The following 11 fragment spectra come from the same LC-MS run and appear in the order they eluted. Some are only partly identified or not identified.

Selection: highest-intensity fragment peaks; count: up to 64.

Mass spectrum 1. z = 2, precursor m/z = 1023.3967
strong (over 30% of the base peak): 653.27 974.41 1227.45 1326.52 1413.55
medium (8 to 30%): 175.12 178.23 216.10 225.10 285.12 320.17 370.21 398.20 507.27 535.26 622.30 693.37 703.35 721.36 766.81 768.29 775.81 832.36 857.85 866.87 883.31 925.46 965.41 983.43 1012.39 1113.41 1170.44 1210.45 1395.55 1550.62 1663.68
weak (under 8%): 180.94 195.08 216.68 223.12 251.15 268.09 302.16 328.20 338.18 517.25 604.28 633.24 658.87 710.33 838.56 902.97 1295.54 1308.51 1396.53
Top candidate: SQS[Phospho]LHSVGGTEDDSSC[Carbamidomethyl]GSR
Estimated confidence: 95%
Intensity explained: 79%; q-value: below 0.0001; From protein: Neuronal tyrosine-phosphorylated phosphoinositide-3-kinase adapter 2 (Nyap2, Q8BM65); Organism: Mus musculus; Precursor neutral mass: 2044.779 Da
Fragment assignments:
175.12  y1
216.10  b2
225.10  internal HS
251.15  internal LH
285.12  b3-H3PO4
320.17  internal LHS-H2O
338.18  internal LHS
398.20  b4-H3PO4
535.26  b5-H3PO4
622.30  b6-H3PO4
633.24  b5
653.27  y6
721.36  b7-H3PO4
766.81  y15-H2O²⁺
768.29  y7
775.81  y15²⁺
832.36  y16²⁺
866.87  y17-H3PO4²⁺
883.31  y8
974.41  precursor-H3PO4²⁺
1113.41  y10
1170.44  y11
1210.45  y12-NH3
1227.45  y12
1295.54  b13-H3PO4
1308.51  y13-H2O
1326.52  y13
1395.55  y14-H2O
1396.53  y14-NH3
1413.55  y14
1550.62  y15
1663.68  y16

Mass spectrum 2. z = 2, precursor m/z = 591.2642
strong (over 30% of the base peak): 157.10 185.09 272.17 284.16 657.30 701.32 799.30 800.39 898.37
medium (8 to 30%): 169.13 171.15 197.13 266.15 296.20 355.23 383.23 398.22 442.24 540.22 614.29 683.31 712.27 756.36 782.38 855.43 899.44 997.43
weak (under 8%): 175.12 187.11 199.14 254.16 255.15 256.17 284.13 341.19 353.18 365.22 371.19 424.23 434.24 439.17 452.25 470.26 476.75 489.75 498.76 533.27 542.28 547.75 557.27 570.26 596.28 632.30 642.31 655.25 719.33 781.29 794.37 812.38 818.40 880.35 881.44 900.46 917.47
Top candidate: SPVVSGDTS[Phospho]PR
Estimated confidence: 99%
Intensity explained: 81%; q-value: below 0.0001; From protein: Microtubule-associated protein tau (Mapt, P10637); Organism: Mus musculus; Precursor neutral mass: 1180.514 Da
Fragment assignments:
157.10  a2
169.13  internal PV-CO
171.15  internal VV-CO
175.12  y1
185.09  b2
187.11  internal VS
197.13  internal PV
199.14  internal VV
254.16  y2-H2O
255.15  y2-NH3
256.17  a3
266.15  b3-H2O
272.17  y2
284.16  b3
296.20  internal PVV
341.19  y3-H3PO4
355.23  a4
365.22  b4-H2O
383.23  b4
439.17  y3
442.24  y4-H3PO4
452.25  b5-H2O
470.26  b5
498.76  y10-H3PO4²⁺
540.22  y4
542.28  precursor-H3PO4²⁺
547.75  y10²⁺
557.27  y5-H3PO4
614.29  y6-H3PO4
642.31  b7
655.25  y5
701.32  y7-H3PO4
712.27  y6
781.29  y7-H2O
799.30  y7
800.39  y8-H3PO4
812.38  b9-H3PO4
880.35  y8-H2O
898.37  y8
997.43  y9

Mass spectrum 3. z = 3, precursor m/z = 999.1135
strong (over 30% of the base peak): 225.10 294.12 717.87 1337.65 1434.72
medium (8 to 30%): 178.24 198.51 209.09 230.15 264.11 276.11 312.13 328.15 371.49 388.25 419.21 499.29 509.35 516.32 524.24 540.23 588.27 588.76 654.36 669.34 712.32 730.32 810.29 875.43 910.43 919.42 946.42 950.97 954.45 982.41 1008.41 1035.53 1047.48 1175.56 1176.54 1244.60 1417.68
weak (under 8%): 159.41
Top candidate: SHSPTHT[Phospho]PT[Phospho]PETKPPTEDELHQQIK
Estimated confidence: 35%
Not ruled out: SHSPT[Phospho]HTPT[Phospho]PETKPPTEDELHQQIK, 20%; SHS[Phospho]PTHTPT[Phospho]PETKPPTEDELHQQIK, 15%; SHSPTHT[Phospho]PTPET[Phospho]KPPTEDELHQQIK, 5%
Precursor neutral mass: 2994.319 Da
Fragment assignments (top candidate):
225.10  b2
230.15  internal TK
294.12  b3-H2O
312.13  b3
328.15  internal PET
388.25  y3
499.29  y4-NH3
516.32  y4
540.23  internal PPTED
669.34  y11²⁺
717.87  y12²⁺
730.32  b7-H3PO4
810.29  b7-H2O
1035.53  y18-H3PO4²⁺
1337.65  y11
1434.72  y12

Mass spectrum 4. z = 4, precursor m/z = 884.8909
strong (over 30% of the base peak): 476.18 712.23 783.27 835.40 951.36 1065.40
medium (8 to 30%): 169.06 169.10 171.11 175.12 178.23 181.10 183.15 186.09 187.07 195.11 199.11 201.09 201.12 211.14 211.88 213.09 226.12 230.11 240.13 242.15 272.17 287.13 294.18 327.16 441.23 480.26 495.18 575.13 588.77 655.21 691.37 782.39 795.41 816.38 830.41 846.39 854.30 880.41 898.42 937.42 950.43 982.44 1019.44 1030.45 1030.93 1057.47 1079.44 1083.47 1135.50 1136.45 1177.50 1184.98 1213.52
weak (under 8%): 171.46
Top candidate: LQLGTSQEGQGQTGSHGELLT[Phospho]PTAGGPAAGC[Carbamidomethyl]C[Carbamidomethyl]C[Carbamidomethyl]R
Estimated confidence: 35%
Not ruled out: LQLGTS[Phospho]QEGQGQTGSHGELLTPTAGGPAAGC[Carbamidomethyl]C[Carbamidomethyl]C[Carbamidomethyl]R, 20%; LQLGT[Phospho]SQEGQGQTGSHGELLTPTAGGPAAGC[Carbamidomethyl]C[Carbamidomethyl]C[Carbamidomethyl]R, 10%; LQLGTSQEGQGQTGS[Phospho]HGELLTPTAGGPAAGC[Carbamidomethyl]C[Carbamidomethyl]C[Carbamidomethyl]R, 10%
Precursor neutral mass: 3535.534 Da
Fragment assignments (top candidate):
175.12  y1
186.09  internal AGG
226.12  internal GPA
230.11  internal TAG
240.13  internal PAA
242.15  b2
287.13  internal GQT
476.18  y8²⁺
495.18  y3
655.21  y4
712.23  y5
783.27  y6
854.30  y7
898.42  b18²⁺
951.36  y8
1065.40  y10
1136.45  y11

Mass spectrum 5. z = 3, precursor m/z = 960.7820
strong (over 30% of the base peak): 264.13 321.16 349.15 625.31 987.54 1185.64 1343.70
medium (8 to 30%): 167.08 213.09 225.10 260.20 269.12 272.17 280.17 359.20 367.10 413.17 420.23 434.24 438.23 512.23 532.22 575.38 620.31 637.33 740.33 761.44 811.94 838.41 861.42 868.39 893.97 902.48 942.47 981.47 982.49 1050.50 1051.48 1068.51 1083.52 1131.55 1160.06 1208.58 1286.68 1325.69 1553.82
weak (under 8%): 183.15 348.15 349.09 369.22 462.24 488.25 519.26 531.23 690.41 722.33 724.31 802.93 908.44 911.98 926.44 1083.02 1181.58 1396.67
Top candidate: ISS[Phospho]PPGPPGDLEDEEGLKHLQQEAEK
Estimated confidence: 40%
Not ruled out: IS[Phospho]SPPGPPGDLEDEEGLKHLQQEAEK, 20%
Precursor neutral mass: 2879.324 Da
Fragment assignments (top candidate):
838.41  y23³⁺
982.49  y8
1083.02  y19²⁺
1083.52  y19²⁺ isotope
1131.55  y20²⁺
1160.06  y21²⁺
1208.58  y22²⁺

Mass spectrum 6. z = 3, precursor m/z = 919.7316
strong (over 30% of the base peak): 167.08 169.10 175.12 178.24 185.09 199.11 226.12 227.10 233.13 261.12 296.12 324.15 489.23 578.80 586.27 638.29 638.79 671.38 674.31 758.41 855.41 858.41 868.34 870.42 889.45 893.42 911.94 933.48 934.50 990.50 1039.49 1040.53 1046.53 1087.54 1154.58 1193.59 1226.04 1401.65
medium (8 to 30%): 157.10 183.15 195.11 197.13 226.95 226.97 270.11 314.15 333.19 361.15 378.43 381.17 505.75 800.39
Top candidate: GPPEGSETMPYIDES[Phospho]PTMSPQLSAR
Estimated confidence: 75%
Not ruled out: GPPEGSET[Phospho]MPYIDESPTMSPQLSAR, 5%; GPPEGS[Phospho]ETMPYIDESPTMSPQLSAR, 5%
From protein: Active breakpoint cluster region-related protein (Abr, Q5SSL4); Organism: Mus musculus; Precursor neutral mass: 2756.173 Da
Fragment assignments (top candidate):
175.12  y1
333.19  y3
381.17  b4
489.23  internal PYID
578.80  y11-H3PO4²⁺
671.38  y6
758.41  y7
868.34  b9-H2O
889.45  y8
990.50  y9
1087.54  y10

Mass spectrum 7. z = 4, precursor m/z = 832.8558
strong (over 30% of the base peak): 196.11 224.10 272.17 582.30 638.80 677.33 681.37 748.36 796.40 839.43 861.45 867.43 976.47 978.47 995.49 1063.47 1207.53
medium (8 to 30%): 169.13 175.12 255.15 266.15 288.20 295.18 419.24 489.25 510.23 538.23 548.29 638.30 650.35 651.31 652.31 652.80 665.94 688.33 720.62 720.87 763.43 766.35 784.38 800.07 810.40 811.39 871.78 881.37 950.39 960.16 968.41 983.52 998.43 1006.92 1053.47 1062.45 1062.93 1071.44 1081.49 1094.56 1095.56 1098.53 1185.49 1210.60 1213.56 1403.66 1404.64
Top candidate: EAGHGS[Phospho]DKEDISRDTEGMDEIDLAEMELR
Estimated confidence: 70%
Not ruled out: EAGHGSDKEDIS[Phospho]RDTEGMDEIDLAEMELR, 15%; EAGHGSDKEDISRDT[Phospho]EGMDEIDLAEMELR, 10%
From protein: Plasma membrane calcium-transporting ATPase 4 (Atp2b4, Q6Q477); Organism: Mus musculus; Precursor neutral mass: 3327.394 Da
Fragment assignments (top candidate):
175.12  y1
288.20  y2
548.29  y4
677.33  y5
748.36  y6
861.45  y7
976.47  y8
1006.92  b19-H3PO4²⁺
1071.44  b20-H3PO4²⁺
1185.49  b22-H3PO4²⁺

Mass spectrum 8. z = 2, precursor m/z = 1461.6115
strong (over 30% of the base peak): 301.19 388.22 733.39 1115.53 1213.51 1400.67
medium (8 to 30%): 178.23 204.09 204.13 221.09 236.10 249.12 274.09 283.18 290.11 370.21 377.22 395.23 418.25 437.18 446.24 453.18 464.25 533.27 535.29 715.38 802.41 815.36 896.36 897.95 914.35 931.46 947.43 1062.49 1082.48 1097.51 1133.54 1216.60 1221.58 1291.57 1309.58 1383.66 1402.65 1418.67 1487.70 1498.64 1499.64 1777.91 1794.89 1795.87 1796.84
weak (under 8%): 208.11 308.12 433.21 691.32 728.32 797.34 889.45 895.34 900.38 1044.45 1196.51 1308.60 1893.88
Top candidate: GYSYFTGSS[Phospho]PPLSPSTPSES[Phospho]PTFSPGK
Estimated confidence: 60%
Not ruled out: GYSYFTGS[Phospho]SPPLSPSTPSES[Phospho]PTFSPGK, 20%; GYSYFT[Phospho]GSSPPLSPSTPSES[Phospho]PTFSPGK, 10%
From protein: Protein bassoon (Bsn, O88737); Organism: Mus musculus; Precursor neutral mass: 2921.208 Da
Fragment assignments (top candidate):
204.13  y2
221.09  b2
249.12  internal FT
283.18  y3-H2O
290.11  b3-H2O
301.19  y3
308.12  b3
370.21  y4-H2O
388.22  y4
395.23  internal PPLS
433.21  internal PTFS
535.29  y5
715.38  y7-H2O
733.39  y7
802.41  y8-H3PO4
897.95  y18-H3PO4²⁺
900.38  y8
931.46  y9-H3PO4
1115.53  y11-H3PO4
1213.51  y11
1400.67  y14-H3PO4
1487.70  y15-H3PO4
1498.64  y14
1499.64  y14 isotope
1794.89  y18-H3PO4

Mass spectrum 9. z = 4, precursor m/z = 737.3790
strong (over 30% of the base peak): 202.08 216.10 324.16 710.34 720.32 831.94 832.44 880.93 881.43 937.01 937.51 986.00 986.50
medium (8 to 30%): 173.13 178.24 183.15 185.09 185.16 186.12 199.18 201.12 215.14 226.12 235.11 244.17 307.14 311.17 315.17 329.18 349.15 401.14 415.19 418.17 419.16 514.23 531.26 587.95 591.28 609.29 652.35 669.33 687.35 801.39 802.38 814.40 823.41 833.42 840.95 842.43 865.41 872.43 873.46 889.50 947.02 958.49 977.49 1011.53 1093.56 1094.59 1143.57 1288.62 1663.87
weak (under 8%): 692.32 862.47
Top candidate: SNFSLLTNVPIPSNKRS[Phospho]PLGGPPSVC[Carbamidomethyl]K
Estimated confidence: 65%
Not ruled out: SNFSLLTNVPIPS[Phospho]NKRSPLGGPPSVC[Carbamidomethyl]K, 20%
From protein: 3',5'-cyclic-AMP phosphodiesterase 4A (Pde4a, O89084); Organism: Mus musculus; Precursor neutral mass: 2945.487 Da
Fragment assignments (top candidate):
202.08  b2
307.14  y2
311.17  internal NVP
315.17  internal TNV
329.18  internal LTN
349.15  b3
418.17  b4-H2O
419.16  b4-NH3
531.26  b5-H2O
687.35  y6
801.39  y8
831.94  y16-H3PO4²⁺
832.44  y16-H3PO4²⁺ isotope
880.93  y16²⁺
881.43  y16²⁺ isotope
937.01  y18-H3PO4²⁺
937.51  y18-H3PO4²⁺ isotope
977.49  y18-NH3²⁺
986.00  y18²⁺
986.50  y18²⁺ isotope
1011.53  y10
1093.56  b20-NH3²⁺

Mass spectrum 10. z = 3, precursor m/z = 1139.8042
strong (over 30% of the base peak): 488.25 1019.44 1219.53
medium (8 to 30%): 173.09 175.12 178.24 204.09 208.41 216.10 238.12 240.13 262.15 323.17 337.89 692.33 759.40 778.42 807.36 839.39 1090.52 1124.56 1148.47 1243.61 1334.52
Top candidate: SQLQALHIGMDS[Phospho]SSIGS[Phospho]GPGDAEPDDGFPESR
Estimated confidence: 15%
Not ruled out: SQLQALHIGMDSS[Phospho]SIGS[Phospho]GPGDAEPDDGFPESR, 15%; SQLQALHIGMDSSS[Phospho]IGS[Phospho]GPGDAEPDDGFPESR, 15%; SQLQALHIGMDS[Phospho]SS[Phospho]IGSGPGDAEPDDGFPESR, 15%
Precursor neutral mass: 3416.391 Da
Fragment assignments (top candidate):
175.12  y1
216.10  b2
262.15  y2
488.25  y4
692.33  y6
778.42  b7
807.36  y7
1019.44  y9
1219.53  y11

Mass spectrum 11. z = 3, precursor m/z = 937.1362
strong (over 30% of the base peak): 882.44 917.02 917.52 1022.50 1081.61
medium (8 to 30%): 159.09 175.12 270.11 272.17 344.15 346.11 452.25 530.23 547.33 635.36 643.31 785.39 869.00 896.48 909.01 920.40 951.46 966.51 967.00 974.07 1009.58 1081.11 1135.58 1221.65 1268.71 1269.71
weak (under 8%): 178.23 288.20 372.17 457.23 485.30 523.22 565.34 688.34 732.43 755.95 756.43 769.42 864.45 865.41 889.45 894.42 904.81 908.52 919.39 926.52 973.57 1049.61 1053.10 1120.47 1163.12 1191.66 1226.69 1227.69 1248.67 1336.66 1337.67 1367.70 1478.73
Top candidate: ADGSGYGSALPPEKLPYLVELS[Phospho]PGRR
Estimated confidence: 90%
Intensity explained: 13%; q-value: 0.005; From protein: Afadin (Afdn, Q9QZQ1); Organism: Mus musculus; Precursor neutral mass: 2808.387 Da
Fragment assignments:
175.12  y1
485.30  y4
894.42  y7
917.02  y16-H3PO4²⁺
973.57  y17-H3PO4²⁺
1081.11  y20-H3PO4²⁺
1268.71  y11-H3PO4
1269.71  y11-H3PO4 isotope

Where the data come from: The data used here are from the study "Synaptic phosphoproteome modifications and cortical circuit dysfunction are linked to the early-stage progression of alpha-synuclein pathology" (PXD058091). Sample organism: Mus musculus. Cortex homogenized in ammonium bicarbonate with inhibitors, acetone precipitated, reduced/alkylated (iodoethanol), barocycler trypsin digestion, C18 desalting, PolyMAC phosphopeptide enrichment; nanoLC C18 160-min gradient, Orbitrap Fusion Lumos DDA HCD. The sample: strain: C57; material: sensorimotor cortex homogenate; treatment: alpha-synuclein preformed fibrils; time: 3 months post-injection; extract: phosphopeptide enrichment (PolyMAC). Enzyme: trypsin. Fragmentation: HCD; instrument: Orbitrap Fusion Lumos.